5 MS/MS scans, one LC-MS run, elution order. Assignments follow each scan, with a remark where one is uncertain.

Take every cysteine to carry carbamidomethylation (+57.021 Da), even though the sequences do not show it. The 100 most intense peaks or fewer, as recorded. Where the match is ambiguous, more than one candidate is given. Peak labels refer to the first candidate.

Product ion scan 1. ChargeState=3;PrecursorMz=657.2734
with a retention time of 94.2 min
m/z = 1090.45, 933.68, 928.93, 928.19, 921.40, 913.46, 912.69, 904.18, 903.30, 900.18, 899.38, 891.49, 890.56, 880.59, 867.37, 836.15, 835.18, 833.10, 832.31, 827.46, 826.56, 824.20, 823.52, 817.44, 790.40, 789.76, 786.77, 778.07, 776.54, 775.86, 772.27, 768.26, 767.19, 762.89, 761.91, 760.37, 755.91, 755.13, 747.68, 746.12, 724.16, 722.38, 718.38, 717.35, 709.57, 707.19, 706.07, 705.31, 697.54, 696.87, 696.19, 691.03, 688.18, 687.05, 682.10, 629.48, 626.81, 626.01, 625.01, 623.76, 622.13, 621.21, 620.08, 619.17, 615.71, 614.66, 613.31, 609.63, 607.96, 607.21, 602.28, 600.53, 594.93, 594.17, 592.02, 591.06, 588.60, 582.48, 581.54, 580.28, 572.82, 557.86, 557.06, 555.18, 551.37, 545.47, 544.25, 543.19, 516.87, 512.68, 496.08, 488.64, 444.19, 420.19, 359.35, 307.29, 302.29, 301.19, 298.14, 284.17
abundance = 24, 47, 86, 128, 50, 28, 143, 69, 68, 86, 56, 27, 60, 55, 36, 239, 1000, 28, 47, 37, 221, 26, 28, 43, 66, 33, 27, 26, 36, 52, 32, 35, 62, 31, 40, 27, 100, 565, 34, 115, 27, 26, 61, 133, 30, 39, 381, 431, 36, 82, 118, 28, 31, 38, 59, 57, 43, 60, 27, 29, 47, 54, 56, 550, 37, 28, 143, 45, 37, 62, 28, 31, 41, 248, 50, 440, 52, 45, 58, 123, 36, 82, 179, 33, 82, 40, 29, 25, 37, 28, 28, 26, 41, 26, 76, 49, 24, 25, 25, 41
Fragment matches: 420.19 = y3; 557.06 = y13^3; 580.28 = y4; 591.06 = y9^2; 619.17 = y15^3; 696.19 = b12^2 or y11-18^2; 705.31 = y11^2; 717.35 = y5; 718.38 = y5 isotope; 746.12 = y12-18^2; 755.13 = y12^2; 790.40 = b7; 835.18 = y13^2; 912.69 = b15^2; 928.19 = y15^2; 1090.45 = b10
Putative peptide: N(deam)GECVNDRGSYHCICK
Chance of being right: 95%
Alternative assignments: -
Explained intensity: 47%

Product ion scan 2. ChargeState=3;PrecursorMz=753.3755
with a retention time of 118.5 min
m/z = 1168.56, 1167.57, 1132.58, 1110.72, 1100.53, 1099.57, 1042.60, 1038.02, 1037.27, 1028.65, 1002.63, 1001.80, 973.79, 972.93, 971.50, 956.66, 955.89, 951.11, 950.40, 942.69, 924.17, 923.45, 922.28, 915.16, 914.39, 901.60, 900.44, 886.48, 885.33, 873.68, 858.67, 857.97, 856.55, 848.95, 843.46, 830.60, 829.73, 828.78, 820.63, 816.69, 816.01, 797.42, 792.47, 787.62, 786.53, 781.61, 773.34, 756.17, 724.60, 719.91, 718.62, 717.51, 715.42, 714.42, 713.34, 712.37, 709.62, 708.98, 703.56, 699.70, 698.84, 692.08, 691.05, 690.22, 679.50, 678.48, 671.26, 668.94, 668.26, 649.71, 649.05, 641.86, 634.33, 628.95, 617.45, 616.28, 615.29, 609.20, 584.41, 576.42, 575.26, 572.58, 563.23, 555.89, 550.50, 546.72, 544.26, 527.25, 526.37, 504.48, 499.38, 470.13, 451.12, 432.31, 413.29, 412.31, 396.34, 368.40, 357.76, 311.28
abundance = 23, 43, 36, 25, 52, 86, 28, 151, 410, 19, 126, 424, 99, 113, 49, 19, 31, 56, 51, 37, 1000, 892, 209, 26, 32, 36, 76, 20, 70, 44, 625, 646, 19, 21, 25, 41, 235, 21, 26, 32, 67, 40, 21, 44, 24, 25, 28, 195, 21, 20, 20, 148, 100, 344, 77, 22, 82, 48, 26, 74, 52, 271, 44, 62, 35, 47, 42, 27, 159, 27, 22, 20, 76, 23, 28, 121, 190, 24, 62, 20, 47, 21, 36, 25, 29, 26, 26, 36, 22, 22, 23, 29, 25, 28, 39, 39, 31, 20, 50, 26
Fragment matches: 432.31 = y4; 544.26 = b6; 668.26 = y21^3; 692.08 = y22^3; 714.42 = y7; 715.42 = y7 isotope; 756.17 = y16^2; 829.73 = y17^2; 857.97 = y18^2; 923.45 = y19^2; 971.50 = y10; 972.93 = y20^2; 1001.80 = y21^2; 1037.27 = y22^2; 1099.57 = y12; 1100.53 = y12 isotope
Putative peptide: GQAGVMGFP(ox)GP(ox)KGAAGEPGKAGER
Chance of being right: 75%
Alternative assignments: -

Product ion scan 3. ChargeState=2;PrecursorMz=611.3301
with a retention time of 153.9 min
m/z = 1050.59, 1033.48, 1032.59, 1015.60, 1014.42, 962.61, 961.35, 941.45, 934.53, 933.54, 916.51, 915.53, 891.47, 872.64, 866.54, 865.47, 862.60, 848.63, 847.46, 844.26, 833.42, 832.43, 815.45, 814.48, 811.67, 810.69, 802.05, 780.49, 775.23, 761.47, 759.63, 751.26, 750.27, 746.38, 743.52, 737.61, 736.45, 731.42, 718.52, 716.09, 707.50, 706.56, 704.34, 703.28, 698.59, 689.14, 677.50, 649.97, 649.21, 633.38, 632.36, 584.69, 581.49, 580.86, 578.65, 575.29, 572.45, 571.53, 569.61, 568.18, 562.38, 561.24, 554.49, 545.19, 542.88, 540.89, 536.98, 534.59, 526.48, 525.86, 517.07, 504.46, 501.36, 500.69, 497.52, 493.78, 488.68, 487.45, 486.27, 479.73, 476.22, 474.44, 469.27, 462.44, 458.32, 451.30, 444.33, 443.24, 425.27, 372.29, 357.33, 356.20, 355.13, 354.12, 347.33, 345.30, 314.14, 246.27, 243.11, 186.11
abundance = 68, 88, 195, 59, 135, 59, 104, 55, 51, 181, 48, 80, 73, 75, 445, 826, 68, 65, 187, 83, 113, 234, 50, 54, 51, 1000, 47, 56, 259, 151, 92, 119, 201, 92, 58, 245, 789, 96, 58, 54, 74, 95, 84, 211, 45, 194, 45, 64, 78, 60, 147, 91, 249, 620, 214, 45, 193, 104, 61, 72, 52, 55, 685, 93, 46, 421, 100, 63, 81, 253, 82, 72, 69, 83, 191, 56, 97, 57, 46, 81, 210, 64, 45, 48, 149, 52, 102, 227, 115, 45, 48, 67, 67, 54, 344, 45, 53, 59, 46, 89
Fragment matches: 246.27 = y2; 347.33 = y3; 458.32 = y4-18 or a5; 469.27 = b5-17; 476.22 = y4; 486.27 = b5; 497.52 = y8^2; 525.86 = y9^2; 554.49 = y10^2; 736.45 = y6; 737.61 = y6 isotope; 746.38 = b7; 847.46 = y7-18 or a8; 865.47 = y7; 866.54 = y7 isotope; 1032.59 = y9-18; 1033.48 = y9-18 isotope; 1050.59 = y9
Putative peptide: (carb)-AGGKEFLETVK
Chance of being right: 90%
Alternative assignments: -
Explained intensity: 35%

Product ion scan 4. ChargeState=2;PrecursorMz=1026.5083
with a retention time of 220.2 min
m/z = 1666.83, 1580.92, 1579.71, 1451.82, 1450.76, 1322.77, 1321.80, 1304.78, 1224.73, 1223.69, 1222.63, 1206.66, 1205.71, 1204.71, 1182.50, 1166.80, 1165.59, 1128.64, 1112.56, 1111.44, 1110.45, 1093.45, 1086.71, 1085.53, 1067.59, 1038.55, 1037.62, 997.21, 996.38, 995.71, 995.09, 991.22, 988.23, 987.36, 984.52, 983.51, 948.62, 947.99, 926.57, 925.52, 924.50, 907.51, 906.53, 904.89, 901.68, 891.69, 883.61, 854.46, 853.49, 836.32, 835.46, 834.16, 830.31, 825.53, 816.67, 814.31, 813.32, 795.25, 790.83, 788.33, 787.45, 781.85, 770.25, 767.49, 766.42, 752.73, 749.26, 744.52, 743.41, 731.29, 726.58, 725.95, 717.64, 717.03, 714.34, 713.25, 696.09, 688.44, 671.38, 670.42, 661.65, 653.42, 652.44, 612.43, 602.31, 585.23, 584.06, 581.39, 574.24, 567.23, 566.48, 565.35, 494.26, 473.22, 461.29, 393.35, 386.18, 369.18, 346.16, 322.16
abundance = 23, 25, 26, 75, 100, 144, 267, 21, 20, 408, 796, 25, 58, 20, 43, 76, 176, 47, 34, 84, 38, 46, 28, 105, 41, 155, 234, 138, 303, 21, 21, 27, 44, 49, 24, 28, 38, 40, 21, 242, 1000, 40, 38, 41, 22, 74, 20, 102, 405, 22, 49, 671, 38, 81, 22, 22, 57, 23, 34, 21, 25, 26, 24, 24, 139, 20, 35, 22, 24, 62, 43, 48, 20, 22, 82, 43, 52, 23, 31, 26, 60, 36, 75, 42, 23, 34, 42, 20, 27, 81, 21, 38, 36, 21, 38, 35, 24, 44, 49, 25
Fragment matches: 322.16 = y2; 369.18 = b3-17; 386.18 = b3; 393.35 = y3; 473.22 = b4; 494.26 = y4; 565.35 = y5; 574.24 = a5; 602.31 = b5; 652.44 = y6; 653.42 = y6 isotope; 713.25 = b6-18; 714.34 = b6-17; 725.95 = y14^2; 731.29 = b6; 766.42 = y7; 767.49 = y7 isotope; 813.32 = b7-17; 814.31 = b7-17 isotope; 830.31 = b7; 834.16 = y16^2; 835.46 = y8-18; 836.32 = y8-18 isotope; 853.49 = y8; 854.46 = y8 isotope; 906.53 = y9-18; 907.51 = y9-17; 924.50 = y9; 925.52 = y9 isotope; 947.99 = y18^2; 1037.62 = y10; 1038.55 = y10 isotope; 1111.44 = b10-17; 1112.56 = b10-17 isotope; 1128.64 = b10; 1165.59 = y11; 1204.71 = y12-18; 1205.71 = y12-17; 1206.66 = y12-17 isotope; 1222.63 = y12; 1223.69 = y12 isotope; 1304.78 = y13-17; 1321.80 = y13; 1322.77 = y13 isotope; 1450.76 = y14; 1451.82 = y14 isotope; 1666.83 = y16
Putative peptide: (carb)-NIDSEEVGKIASNSATAFR
Chance of being right: 80%
Alternative assignments: -

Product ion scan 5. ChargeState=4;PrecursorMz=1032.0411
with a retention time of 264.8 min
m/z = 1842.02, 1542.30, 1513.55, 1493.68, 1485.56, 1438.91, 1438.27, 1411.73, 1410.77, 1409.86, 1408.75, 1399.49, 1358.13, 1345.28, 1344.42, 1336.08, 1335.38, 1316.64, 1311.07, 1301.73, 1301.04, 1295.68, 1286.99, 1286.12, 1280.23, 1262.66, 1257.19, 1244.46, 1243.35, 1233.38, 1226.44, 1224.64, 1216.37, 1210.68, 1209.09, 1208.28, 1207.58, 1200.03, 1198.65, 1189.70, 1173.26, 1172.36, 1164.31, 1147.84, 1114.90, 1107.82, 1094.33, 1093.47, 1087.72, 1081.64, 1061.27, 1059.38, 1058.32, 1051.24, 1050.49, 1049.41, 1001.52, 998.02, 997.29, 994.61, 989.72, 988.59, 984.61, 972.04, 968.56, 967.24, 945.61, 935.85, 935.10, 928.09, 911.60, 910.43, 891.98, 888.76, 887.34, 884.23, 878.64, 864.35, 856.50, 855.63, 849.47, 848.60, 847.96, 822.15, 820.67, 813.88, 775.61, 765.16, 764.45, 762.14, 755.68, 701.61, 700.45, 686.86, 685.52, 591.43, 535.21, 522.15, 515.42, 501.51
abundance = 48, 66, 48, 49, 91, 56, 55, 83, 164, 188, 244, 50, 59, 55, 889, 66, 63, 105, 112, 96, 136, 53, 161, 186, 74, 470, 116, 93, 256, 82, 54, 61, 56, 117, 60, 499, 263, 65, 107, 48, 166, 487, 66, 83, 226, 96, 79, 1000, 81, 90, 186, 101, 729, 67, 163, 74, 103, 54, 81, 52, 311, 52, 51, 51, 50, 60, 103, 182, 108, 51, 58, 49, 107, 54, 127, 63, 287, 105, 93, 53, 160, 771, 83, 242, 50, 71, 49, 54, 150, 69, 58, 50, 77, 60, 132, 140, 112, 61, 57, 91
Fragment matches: 685.52 = b6; 700.45 = y6; 764.45 = y14^2; 822.15 = y15^2; 848.60 = b7; 849.47 = b7 isotope; 856.50 = b16^2; 878.64 = y16^2; 891.98 = b17^2; 935.10 = y17^2; 945.61 = b8; 997.29 = b19-18^2; 1050.49 = y9-18; 1058.32 = y19^2; 1061.27 = y30^3; 1093.47 = y31^3; 1114.90 = y20^2; 1147.84 = y32^3; 1172.36 = y21^2; 1198.65 = y22-18^2; 1207.58 = y22^2 or y11-17; 1210.68 = b11; 1224.64 = y11; 1233.38 = b23-18^2 or y34^3; 1243.35 = y23^2; 1262.66 = y35^3; 1286.12 = y36^3; 1301.04 = y24^2; 1344.42 = y25^2; 1408.75 = y26^2; 1438.91 = b13; 1493.68 = y28^2; 1542.30 = y29^2
Putative peptide: (carb)-LLASTRYPPPAVESDAADIVFLIDSSEGVRPDGFAHIR
Chance of being right: 75%
Alternative assignments: -

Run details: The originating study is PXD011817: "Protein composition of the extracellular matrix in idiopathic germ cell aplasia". Taxon: Homo sapiens. The study asks which changes in the testicular extracellular matrix accompany idiopathic germ cell aplasia in infertile men. Decellularized ECM from testis tissue of 10 men with idiopathic non-obstructive azoospermia, split into positive sperm retrieval versus germ cell aplasia, was profiled by label-free proteomics in technical triplicate. OCT-embedded testis decellularized; ECM solubilized in urea/thiourea/CHAPS/Zwittergent, FASP tryptic digestion, C18 StageTip desalting; nanoLC (EasyLC) on LTQ-Orbitrap, label-free MaxQuant LFQ quantification. Conditions of this sample: material: testis decellularized extracellular matrix; clinical group: idiopathic non-obstructive azoospermia; extract: urea/thiourea/CHAPS/Zwittergent solubilized ECM proteins, tryptic FASP digest. Proteins were cut into peptides with trypsin. Data were collected on LTQ Orbitrap. Fragment masses are of low resolution, good to about 0.5 m/z.